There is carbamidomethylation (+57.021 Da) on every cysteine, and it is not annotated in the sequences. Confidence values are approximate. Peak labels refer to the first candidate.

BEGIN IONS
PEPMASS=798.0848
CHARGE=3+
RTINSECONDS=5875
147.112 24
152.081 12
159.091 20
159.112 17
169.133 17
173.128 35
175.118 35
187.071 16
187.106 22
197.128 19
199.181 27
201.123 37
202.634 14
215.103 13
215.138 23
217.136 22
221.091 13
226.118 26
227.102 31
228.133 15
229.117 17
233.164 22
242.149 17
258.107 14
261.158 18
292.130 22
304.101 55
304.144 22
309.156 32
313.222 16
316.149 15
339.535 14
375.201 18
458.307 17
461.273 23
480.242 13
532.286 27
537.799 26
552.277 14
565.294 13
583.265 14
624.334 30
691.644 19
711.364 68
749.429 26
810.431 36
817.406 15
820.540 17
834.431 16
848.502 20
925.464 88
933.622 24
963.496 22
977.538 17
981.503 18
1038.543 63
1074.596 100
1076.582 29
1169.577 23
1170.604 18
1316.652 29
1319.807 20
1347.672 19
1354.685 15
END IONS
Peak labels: 147.112 y1, 226.118 b2-NH3, 309.156 internal PPN, 461.273 y4, 624.334 y5, 711.364 y6, 810.431 y7, 925.464 y8, 963.496 b9, 1038.543 y9, 1076.582 b10, 1169.577 y10, 1316.652 y11, 1354.685 b12
Candidate sequences:
  NKPPNPPAFIFMIDVSYSNIK (confidence 0.99)
Formula: C112H170N26O30S; Matched intensity: 32%; Bonds covered: 10 of 20
Apparently also in the isolation window: KLAPPLVTLLSGEPEVQYVALR (3+, m/z 798.47): 175.118 y1, 313.222 b3, 458.307 y4, 749.429 y6, 977.538 y8, 1074.596 y9

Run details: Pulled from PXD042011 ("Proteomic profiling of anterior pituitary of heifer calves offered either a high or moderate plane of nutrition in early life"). Origin (species): Bos taurus. The sample: material: anterior pituitary; time: 21 weeks of age. The digesting enzyme was trypsin. The spectra come from Q Exactive HF, and fragmentation was by HCD.